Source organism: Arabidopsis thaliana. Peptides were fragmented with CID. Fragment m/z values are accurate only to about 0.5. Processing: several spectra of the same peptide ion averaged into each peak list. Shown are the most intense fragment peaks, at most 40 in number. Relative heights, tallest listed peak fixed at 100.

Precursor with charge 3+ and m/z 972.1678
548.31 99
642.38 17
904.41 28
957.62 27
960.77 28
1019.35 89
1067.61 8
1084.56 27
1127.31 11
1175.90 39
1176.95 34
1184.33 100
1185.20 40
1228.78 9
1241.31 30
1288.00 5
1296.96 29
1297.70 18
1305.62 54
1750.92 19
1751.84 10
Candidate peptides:
- [+304.2054]-EEYTTRPATEETINDPTNPK[+304.2054], 90%
Calculated monoisotopic mass: 2913.4817 Da
Matched intensity: 58%
Bond coverage: 4 of 19
Protein: 4-alpha-glucanotransferase DPE2 (DPE2, Q8RXD9)
Residues: 875-894
Order not shown by the fragments: E2-R6, P7-T17, P19-K20
Fragment annotation:
| m/z | ion |
|---|---|
| 548.31 | y2 |
| 904.41 | b13-H2O^2+ |
| 957.62 | y6-H2O |
| 1019.35 | b15-H2O^2+ or b15-NH3^2+ |
| 1067.61 | b6-NH3 or b16-H2O^2+ |
| 1084.56 | b6 |
| 1127.31 | b17^2+ |
| 1184.33 | b18^2+ |
| 1241.31 | y19^2+ |